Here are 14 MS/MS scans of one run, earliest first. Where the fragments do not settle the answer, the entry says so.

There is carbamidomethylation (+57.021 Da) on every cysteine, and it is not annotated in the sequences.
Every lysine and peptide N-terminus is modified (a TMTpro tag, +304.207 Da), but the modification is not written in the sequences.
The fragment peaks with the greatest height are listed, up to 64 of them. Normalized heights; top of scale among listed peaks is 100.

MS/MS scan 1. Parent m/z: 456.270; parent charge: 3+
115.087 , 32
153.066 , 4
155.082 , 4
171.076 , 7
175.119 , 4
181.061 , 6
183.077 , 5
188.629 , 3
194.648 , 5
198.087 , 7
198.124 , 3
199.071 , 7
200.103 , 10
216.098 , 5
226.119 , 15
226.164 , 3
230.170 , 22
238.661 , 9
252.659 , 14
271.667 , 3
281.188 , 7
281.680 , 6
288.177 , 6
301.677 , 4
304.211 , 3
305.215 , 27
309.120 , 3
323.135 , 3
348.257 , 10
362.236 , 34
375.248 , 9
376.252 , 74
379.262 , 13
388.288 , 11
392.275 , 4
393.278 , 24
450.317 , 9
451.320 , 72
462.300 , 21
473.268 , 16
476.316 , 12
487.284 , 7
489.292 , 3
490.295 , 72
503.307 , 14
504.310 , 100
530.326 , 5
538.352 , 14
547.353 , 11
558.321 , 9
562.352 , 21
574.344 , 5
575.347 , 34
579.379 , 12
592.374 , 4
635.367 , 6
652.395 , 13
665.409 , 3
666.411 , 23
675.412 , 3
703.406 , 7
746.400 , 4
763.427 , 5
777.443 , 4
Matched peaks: y1 at 451.320; y1 2+ at 226.164; y2 at 538.352; y3 at 652.395; b1 at 362.236; b2 at 490.295; y3-NH3 at 635.367; y4-NH3 at 763.427; b2-NH3 at 473.268; a2 at 462.300; tag ion at 305.215
First choice: GQPQNSK
Confidence: very high
Explained intensity: 31%
Backbone bonds with an ion: 5 of 6
From protein: NADH dehydrogenase [ubiquinone] flavoprotein 3, mitochondrial (NDUFV3, P56181)
Measured neutral mass: 1365.788 Da

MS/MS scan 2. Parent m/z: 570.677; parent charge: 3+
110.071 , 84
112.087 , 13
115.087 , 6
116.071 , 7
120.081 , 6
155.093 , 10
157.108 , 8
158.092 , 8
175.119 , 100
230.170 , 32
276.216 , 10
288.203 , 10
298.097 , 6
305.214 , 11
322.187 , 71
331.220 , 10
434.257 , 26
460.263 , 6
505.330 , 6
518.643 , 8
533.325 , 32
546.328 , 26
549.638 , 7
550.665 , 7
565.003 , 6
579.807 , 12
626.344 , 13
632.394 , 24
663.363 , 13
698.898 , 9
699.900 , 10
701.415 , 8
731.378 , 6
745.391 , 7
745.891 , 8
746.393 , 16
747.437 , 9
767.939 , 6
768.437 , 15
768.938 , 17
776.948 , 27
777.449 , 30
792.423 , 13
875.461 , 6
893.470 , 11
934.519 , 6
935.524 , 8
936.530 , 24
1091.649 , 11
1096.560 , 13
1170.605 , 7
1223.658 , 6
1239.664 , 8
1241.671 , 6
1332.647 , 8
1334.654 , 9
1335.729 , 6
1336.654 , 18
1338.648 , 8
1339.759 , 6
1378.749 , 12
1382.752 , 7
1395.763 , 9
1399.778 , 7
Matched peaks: y1 at 175.119; y2 at 331.220; y3 at 460.263; y6 at 731.378; y1-H2O at 157.108; y1-NH3 at 158.092; precursor-NH3 3+ at 565.003; imm R-NH3 at 112.087; tag ion at 305.214
First choice: KLEAAEERR
Confidence: high
Explained intensity: 18%
Backbone bonds with an ion: 4 of 8
Measured neutral mass: 1709.009 Da

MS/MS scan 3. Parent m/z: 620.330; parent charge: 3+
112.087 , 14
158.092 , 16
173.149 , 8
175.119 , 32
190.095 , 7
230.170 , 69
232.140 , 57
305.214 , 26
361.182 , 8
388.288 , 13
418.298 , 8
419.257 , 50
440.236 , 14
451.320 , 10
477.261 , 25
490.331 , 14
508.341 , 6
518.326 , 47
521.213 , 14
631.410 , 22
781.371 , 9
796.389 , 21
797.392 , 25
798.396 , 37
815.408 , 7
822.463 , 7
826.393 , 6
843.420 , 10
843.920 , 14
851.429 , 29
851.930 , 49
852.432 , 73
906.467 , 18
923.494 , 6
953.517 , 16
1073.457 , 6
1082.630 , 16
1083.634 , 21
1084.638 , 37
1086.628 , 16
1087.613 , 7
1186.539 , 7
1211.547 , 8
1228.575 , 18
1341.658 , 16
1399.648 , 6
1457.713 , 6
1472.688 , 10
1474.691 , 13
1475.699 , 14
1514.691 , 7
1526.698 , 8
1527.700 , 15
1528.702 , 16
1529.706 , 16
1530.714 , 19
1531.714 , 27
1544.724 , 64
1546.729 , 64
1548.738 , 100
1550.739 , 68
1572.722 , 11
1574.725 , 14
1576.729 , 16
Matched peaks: y1 at 175.119; y2 at 232.140; y3 at 361.182; y4 at 521.213; y5 at 953.517; y5 2+ at 477.261; y7 at 1228.575; y8 at 1341.658; b1 at 419.257; b2 at 518.326; b3 at 631.410; b5 at 906.467; y1-NH3 at 158.092; y7-NH3 at 1211.547; a2 at 490.331; imm R-NH3 at 112.087; tag ion at 305.214
First choice: NVICDKCEGR
Confidence: very high
Explained intensity: 28%
Backbone bonds with an ion: 8 of 9
From protein: DnaJ homolog subfamily A member 1 (DNAJA1, P31689)
Measured neutral mass: 1857.968 Da

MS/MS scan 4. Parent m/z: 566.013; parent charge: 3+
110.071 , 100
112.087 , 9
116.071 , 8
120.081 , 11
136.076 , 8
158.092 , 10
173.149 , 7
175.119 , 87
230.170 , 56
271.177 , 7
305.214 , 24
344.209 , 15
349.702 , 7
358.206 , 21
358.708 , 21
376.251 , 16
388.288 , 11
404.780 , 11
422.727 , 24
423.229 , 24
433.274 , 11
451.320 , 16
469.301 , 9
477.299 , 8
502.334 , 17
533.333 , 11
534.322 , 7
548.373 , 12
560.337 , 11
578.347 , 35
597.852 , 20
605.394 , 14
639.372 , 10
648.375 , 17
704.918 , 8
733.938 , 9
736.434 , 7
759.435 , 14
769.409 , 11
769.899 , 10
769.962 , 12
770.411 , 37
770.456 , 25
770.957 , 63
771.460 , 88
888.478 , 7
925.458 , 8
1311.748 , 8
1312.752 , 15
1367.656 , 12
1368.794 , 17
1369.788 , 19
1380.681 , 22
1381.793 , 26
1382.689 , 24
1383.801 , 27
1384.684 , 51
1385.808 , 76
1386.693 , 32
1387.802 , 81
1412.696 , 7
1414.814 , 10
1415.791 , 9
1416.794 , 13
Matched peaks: y1 at 175.119; y4 at 502.334; y6 at 759.435; y7 at 888.478; b1 at 376.251; b2 2+ at 404.780; b3 2+ at 469.301; b4 2+ at 533.333; b5 2+ at 597.852; b6 2+ at 648.375; b7 2+ at 704.918; y1-NH3 at 158.092; y2-NH3 at 271.177; b6-H2O 2+ at 639.372; precursor-NH3 3+ at 560.337; imm R-NH3 at 112.087; tag ion at 305.214
First choice: AKEQETILR
Confidence: very high
Explained intensity: 20%
Backbone bonds with an ion: 8 of 8
From protein: Titin (TTN, Q8WZ42)
Measured neutral mass: 1695.017 Da

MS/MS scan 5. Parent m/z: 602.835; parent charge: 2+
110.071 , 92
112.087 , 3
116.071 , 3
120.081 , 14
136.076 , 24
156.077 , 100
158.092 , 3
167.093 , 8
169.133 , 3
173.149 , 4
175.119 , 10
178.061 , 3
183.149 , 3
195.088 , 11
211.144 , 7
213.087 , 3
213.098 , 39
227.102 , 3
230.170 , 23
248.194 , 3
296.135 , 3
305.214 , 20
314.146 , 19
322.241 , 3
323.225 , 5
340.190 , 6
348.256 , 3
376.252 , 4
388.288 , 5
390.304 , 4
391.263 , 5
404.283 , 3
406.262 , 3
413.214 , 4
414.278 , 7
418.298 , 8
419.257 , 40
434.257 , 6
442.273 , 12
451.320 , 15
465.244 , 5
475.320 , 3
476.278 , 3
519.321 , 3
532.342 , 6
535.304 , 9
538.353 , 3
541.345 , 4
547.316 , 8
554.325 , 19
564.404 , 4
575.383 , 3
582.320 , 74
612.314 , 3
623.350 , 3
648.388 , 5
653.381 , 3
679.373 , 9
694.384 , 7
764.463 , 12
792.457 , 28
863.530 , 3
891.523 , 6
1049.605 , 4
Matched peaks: y1 at 156.077; y2 at 213.098; y5 at 582.320; b2 at 419.257; b3 at 476.278; b4 at 623.350; y2-H2O at 195.088; a2 at 391.263; imm H at 110.071; imm R-NH3 at 112.087; imm F at 120.081; tag ion at 305.214
First choice: GGGFRGRGH
Confidence: high
Explained intensity: 53%
Backbone bonds with an ion: 5 of 8
From protein: H/ACA ribonucleoprotein complex subunit 1 (GAR1, Q9NY12)
Measured neutral mass: 1203.655 Da

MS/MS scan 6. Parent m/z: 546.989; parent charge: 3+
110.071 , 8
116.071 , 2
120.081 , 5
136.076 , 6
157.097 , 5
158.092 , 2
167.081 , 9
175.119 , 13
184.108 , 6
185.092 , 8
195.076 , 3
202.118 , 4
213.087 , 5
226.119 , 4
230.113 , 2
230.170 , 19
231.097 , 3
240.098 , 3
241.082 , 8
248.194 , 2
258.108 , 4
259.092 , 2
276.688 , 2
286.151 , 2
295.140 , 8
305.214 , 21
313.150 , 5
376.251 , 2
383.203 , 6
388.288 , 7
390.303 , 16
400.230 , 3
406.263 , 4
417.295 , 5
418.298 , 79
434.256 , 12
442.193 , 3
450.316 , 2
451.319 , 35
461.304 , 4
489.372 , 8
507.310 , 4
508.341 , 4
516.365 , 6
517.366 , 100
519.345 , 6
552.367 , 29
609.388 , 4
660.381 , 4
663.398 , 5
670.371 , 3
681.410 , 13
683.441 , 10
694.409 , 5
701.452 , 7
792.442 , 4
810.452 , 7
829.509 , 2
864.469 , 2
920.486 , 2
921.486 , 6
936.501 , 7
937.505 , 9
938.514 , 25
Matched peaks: y1 at 451.319; y2 at 552.367; y2 2+ at 276.688; y3 at 681.410; y4 at 810.452; y5 at 938.514; b1 at 418.298; b2 at 517.366; b4 at 701.452; b5 at 829.509; y3-H2O at 663.398; y4-H2O at 792.442; y5-NH3 at 921.486; b4-H2O at 683.441; a1 at 390.303; a2 at 489.372; internal-PS-CO at 157.097; internal-PS-H2O at 167.081; internal-PS at 185.092; internal-ET-H2O at 213.087; internal-QE-CO at 230.113; internal-ET at 231.097; internal-QE-H2O at 240.098; internal-EE-H2O at 241.082; internal-QE at 258.108; internal-EE at 259.092; internal-PSQ-H2O at 295.140; internal-PSQ at 313.150; internal-PSQE at 442.193; tag ion at 305.214
First choice: LVPSQEETK
Confidence: very high
Explained intensity: 71%
Backbone bonds with an ion: 7 of 8
From protein: Nuclear autoantigenic sperm protein (NASP, P49321)
Measured neutral mass: 1637.945 Da

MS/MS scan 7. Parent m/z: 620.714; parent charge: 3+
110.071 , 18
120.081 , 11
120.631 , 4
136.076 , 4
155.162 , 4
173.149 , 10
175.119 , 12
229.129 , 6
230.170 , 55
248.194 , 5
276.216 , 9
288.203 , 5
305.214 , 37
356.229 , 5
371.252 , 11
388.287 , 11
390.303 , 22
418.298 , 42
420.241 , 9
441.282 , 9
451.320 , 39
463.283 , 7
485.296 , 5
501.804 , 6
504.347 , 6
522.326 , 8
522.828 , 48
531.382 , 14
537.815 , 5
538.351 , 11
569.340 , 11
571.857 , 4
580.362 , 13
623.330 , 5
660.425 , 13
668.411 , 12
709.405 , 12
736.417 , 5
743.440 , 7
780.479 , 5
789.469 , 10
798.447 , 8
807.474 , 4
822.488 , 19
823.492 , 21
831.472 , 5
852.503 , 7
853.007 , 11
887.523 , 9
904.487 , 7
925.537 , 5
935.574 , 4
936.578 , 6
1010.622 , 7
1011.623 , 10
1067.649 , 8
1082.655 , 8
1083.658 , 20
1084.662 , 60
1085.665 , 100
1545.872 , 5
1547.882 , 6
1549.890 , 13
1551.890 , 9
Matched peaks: y1 at 451.320; y2 at 538.351; y4 at 780.479; b1 at 420.241; tag ion at 305.214
First choice: DIKDLESK
Confidence: high
Explained intensity: 11%
Backbone bonds with an ion: 4 of 7
From protein: Phosphatidylinositol-3,5-bisphosphate 3-phosphatase MTMR6 (MTMR6, Q9Y217)
Measured neutral mass: 1859.120 Da

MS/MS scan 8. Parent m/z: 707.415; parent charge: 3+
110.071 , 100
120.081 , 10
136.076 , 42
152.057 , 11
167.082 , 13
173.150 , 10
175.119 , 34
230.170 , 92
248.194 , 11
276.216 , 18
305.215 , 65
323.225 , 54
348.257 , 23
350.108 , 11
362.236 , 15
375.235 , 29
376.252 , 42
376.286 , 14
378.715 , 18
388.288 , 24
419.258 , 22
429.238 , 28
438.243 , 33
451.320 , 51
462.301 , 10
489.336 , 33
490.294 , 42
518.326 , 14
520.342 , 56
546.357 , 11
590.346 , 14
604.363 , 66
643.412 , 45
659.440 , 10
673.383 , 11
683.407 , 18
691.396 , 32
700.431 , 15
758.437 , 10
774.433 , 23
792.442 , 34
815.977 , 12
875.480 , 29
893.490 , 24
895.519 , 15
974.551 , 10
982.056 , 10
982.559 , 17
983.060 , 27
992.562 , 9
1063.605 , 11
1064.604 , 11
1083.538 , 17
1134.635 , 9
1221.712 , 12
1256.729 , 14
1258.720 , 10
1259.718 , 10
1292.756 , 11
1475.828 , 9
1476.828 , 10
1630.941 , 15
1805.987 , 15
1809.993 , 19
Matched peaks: y1 at 175.119; y3 at 375.235; y8 at 1221.712; y9 at 1292.756; y12 at 1630.941; b1 at 362.236; b2 at 490.294; b4 at 700.431; y11-H2O 2+ at 758.437; b4-NH3 at 683.407; a2 at 462.301; tag ion at 305.215
First choice: GQPLQAAVEKDSLR
Confidence: high
Explained intensity: 18%
Backbone bonds with an ion: 7 of 13
From protein: Glutamate-rich protein 5 (ERICH5, Q6P6B1)
Measured neutral mass: 2119.223 Da

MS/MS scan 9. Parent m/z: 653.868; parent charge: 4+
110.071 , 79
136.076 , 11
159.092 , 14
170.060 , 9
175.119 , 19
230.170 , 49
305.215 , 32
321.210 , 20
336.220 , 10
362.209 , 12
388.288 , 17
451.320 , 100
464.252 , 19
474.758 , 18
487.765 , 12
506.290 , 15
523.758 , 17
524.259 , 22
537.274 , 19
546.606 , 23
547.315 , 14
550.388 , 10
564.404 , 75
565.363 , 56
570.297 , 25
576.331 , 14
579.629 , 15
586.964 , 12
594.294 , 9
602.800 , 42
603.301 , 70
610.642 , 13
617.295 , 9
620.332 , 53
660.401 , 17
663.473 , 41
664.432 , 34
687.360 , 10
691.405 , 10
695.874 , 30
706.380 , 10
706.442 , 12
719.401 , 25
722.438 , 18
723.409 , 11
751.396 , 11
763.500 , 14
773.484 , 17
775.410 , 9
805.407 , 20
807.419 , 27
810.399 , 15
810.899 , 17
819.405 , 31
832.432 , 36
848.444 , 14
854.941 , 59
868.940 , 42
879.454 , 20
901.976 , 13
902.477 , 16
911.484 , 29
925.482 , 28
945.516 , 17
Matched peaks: y1 at 451.320; y2 at 565.363; y3 at 664.432; y4 at 763.500; b3 at 723.409; b3 2+ at 362.209; b9 2+ at 695.874; b9 3+ at 464.252; b11 2+ at 819.405; b11 3+ at 546.606; b12 2+ at 868.940; b12 3+ at 579.629; b13 2+ at 925.482; b3-NH3 at 706.380; b9-NH3 2+ at 687.360; b11-H2O 2+ at 810.399; b11-NH3 2+ at 810.899; tag ion at 305.215
First choice: RFDAERPVDCSVIVVNK
Confidence: very high
Explained intensity: 31%
Backbone bonds with an ion: 8 of 16
From protein: Nuclear receptor coactivator 5 (NCOA5, Q9HCD5)
Measured neutral mass: 2611.443 Da
Probably mixed in: GANILLTDHGDVK [z=3] - b3 at 547.315; y2 at 550.388; b4 at 660.401; y4 at 722.438; b5 at 773.484

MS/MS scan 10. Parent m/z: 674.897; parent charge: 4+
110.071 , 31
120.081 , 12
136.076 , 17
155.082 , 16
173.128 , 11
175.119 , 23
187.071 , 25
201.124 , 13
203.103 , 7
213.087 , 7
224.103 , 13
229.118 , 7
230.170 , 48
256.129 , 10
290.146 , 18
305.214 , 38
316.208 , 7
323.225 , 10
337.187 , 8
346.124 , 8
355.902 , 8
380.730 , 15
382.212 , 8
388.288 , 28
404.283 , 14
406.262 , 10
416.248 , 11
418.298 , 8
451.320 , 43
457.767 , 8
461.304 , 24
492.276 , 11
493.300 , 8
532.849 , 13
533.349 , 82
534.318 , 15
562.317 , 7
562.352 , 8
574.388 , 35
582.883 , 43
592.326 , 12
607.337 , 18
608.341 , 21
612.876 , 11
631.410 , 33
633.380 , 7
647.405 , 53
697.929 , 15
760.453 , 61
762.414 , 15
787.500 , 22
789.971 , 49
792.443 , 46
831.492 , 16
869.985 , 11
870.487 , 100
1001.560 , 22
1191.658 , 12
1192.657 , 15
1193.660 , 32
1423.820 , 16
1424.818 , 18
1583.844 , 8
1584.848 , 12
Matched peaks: y1 at 451.320; y4 at 792.443; y5 2+ at 612.876; y9 2+ at 789.971; b1 at 404.283; b2 at 461.304; b3 at 574.388; b4 at 631.410; b5 at 760.453; b6 at 831.492; b8-H2O at 1001.560; internal-PGT at 256.129; internal-PGTVK at 787.500; tag ion at 305.214
First choice: VGLGEATSVPGTVKPEDK
Confidence: very high
Explained intensity: 31%
Backbone bonds with an ion: 10 of 17
From protein: Titin (TTN, Q8WZ42)
Measured neutral mass: 2695.559 Da

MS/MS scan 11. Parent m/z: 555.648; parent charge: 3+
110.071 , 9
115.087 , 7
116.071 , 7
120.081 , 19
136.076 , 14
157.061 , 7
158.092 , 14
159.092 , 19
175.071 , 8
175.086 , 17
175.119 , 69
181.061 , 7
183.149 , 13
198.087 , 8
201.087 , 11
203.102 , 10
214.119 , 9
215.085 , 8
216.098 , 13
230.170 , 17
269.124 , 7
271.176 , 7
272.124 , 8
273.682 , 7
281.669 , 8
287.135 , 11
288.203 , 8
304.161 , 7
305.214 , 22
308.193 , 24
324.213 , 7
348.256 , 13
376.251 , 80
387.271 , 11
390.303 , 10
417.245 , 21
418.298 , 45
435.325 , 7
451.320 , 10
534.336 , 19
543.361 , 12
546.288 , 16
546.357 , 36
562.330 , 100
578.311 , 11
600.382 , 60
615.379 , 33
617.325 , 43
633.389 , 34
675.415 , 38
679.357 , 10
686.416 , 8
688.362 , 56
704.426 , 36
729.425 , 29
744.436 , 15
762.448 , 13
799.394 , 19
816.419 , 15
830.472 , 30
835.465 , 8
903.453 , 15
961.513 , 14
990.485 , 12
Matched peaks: y1 at 175.119; y2 at 288.203; y3 at 387.271; y5 at 543.361; y6 at 600.382; y7 at 729.425; y8 at 830.472; y9 at 961.513; b1 at 418.298; b2 at 546.357; b3 at 633.389; b4 at 704.426; b5 at 835.465; y1-NH3 at 158.092; y2-NH3 at 271.176; b3-H2O at 615.379; b4-H2O at 686.416; a1 at 390.303; internal-GGV at 214.119; internal-QSA-H2O at 269.124; internal-QSA at 287.135; tag ion at 305.214
First choice: LQSAMTEGGVVLR
Confidence: very high
Explained intensity: 40%
Backbone bonds with an ion: 11 of 12
From protein: Large ribosomal subunit protein uL18m (MRPL18, Q9H0U6)
Measured neutral mass: 1663.922 Da

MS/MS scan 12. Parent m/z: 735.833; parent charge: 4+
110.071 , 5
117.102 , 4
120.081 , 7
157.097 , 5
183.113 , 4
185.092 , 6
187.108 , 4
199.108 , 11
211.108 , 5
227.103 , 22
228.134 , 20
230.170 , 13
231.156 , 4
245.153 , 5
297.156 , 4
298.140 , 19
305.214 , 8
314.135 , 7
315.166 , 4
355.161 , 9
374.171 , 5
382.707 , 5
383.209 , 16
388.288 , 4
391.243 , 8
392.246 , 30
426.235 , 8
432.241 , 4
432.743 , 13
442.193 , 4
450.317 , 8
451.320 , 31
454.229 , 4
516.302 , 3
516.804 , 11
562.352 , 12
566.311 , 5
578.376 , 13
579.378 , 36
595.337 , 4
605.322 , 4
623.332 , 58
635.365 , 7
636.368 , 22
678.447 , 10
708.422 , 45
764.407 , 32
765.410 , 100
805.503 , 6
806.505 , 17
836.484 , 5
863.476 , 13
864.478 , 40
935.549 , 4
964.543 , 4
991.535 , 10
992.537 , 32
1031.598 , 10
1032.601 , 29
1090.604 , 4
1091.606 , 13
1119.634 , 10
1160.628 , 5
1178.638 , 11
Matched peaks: imm H at 110.071; imm F at 120.081; tag ion at 305.214
First choice: FGFCPMAAHEEICTTNEGVM(ox)YR
Confidence: low
Could also be: FGFCPM(ox)AAHEEICTTNEGVMYR (very low)
Positional isomers that this scan does not fully resolve.
Measured neutral mass: 2939.303 Da

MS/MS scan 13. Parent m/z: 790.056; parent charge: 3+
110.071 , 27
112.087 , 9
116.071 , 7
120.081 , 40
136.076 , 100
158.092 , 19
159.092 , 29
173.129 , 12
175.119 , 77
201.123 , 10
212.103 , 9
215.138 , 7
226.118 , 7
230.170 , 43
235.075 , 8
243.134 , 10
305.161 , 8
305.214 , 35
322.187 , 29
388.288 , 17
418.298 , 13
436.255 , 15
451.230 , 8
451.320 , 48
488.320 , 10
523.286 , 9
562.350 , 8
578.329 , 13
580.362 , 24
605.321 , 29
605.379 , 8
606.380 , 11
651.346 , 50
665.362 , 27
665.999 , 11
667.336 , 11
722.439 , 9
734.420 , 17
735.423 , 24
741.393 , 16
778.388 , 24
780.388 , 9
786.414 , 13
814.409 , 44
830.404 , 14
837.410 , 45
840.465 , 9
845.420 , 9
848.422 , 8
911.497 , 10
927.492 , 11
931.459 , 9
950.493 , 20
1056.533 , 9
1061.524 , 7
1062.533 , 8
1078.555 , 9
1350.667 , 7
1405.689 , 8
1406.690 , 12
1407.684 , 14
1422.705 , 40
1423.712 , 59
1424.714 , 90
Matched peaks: y1 at 175.119; y2 at 322.187; y3 at 451.230; y3 2+ at 226.118; y5 at 665.362; y6 at 780.388; y7 at 837.410; y8 at 950.493; y9 at 1078.555; b1 at 436.255; b2 at 523.286; b3 at 651.346; b4 at 814.409; b5 at 927.492; b6 at 1056.533; y1-NH3 at 158.092; y2-NH3 at 305.161; y9-NH3 at 1061.524; a4 at 786.414; internal-TI at 215.138; internal-SM(ox) at 235.075; internal-LE at 243.134; imm R-NH3 at 112.087; imm F at 120.081; imm Y at 136.076; tag ion at 305.214; y9-NH3 isotope at 1062.533
First choice: MSQYLESM(ox)QIGDTIEFR
Confidence: very high
Explained intensity: 47%
Backbone bonds with an ion: 14 of 16
From protein: NADH-cytochrome b5 reductase 3 (CYB5R3, P00387)
Measured neutral mass: 2367.146 Da

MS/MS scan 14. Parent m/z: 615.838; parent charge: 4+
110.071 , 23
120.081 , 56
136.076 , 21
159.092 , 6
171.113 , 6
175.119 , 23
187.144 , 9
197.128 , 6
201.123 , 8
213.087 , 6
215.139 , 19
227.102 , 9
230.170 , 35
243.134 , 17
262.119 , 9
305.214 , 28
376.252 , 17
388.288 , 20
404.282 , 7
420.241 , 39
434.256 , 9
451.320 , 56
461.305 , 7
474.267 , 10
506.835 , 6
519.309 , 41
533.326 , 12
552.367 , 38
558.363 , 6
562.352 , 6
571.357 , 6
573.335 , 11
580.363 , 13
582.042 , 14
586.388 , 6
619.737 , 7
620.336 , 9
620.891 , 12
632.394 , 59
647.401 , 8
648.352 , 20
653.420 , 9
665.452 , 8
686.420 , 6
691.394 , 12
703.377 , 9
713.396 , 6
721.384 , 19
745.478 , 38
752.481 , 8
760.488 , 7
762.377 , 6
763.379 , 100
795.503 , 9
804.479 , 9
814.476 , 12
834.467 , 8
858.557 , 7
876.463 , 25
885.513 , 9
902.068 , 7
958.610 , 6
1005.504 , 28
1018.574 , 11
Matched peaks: y1 at 451.320; y2 at 552.367; y3 at 665.452; y4 at 752.481; b1 at 420.241; b2 at 519.309; b3 at 632.394; b4 at 745.478; b5 at 858.557; imm F at 120.081; tag ion at 305.214
First choice: DVILLGDFNADCASLTK
Confidence: very high
Explained intensity: 35%
Backbone bonds with an ion: 9 of 16
From protein: Deoxyribonuclease-1-like 1 (DNASE1L1, P49184)
Measured neutral mass: 2459.323 Da
Probably mixed in: EWTLEAGALVLADR [z=3] - y1 at 175.119; y4 at 474.267; y5 at 573.335; b2 at 620.336; y6 at 686.420; b3 at 721.384; y8 at 814.476; b4 at 834.467; y9 at 885.513

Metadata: Sample species: Homo sapiens. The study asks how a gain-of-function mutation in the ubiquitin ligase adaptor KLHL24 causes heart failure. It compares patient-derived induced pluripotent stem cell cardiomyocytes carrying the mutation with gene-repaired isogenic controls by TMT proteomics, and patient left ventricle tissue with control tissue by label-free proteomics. The protease here was trypsin. Mass spectrometer Orbitrap Exploris 480, fragmentation HCD.